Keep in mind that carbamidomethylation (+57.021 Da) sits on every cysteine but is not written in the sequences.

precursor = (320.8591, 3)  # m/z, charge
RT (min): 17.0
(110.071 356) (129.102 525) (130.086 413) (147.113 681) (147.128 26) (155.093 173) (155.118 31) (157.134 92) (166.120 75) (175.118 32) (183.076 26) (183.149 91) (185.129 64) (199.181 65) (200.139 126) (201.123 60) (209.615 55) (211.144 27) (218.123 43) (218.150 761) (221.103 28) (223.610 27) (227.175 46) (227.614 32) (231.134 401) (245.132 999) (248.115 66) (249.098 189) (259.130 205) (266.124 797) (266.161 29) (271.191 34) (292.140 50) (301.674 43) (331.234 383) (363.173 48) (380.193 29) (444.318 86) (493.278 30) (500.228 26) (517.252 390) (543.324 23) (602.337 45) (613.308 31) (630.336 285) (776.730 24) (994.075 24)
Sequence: HQPT[Dehydrated]AIIAK (confidence 0.90)
PTMs: dehydration on T4 | Elemental formula: C44H73N13O11 | Calculated mass: 959.5552 Da | Mass error: +0.2 ppm | Intensity explained: 73% | Cleavages seen: 7 of 8 | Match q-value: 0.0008 | Order taken from the database: H1-Q2
Ion assignments: 147.11 y1, 218.15 y2, 331.23 y3, 166.12 y3^2, 444.32 y4, 266.12 b2, 363.17 b3, 223.61 b4^2, 517.25 b5, 259.13 b5^2, 630.34 b6, 129.10 y1-H2O, 130.09 y1-NH3, 200.14 y2-H2O, 201.12 y2-NH3, 248.12 b2-H2O, 249.10 b2-NH3, 500.23 b5-NH3, 613.31 b6-NH3, 602.34 a6, 157.13 int AI-CO, 185.13 int AI, 199.18 int II-CO, 227.18 int II, 380.19 int QPT[Dehydrated]A, 110.07 imm H

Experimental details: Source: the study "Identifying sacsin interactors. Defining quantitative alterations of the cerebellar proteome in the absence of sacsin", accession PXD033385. The study's record names Homo sapiens and Mus musculus. Mouse cerebellum lysed in 8 M urea, in-solution trypsin digestion, label-free nLC-ESI-MS/MS on Orbitrap Exploris 480; sacsin immunoprecipitation eluates from differentiated SH-SY5Y cells analysed on Q Exactive HF. Sample details: strain: C57BL/6; material: cerebellum; genotype: wild type; extract: whole tissue lysate (8 M urea); method: Orbitrap Exploris 480. The proteins were cleaved with trypsin. Fragmentation by HCD.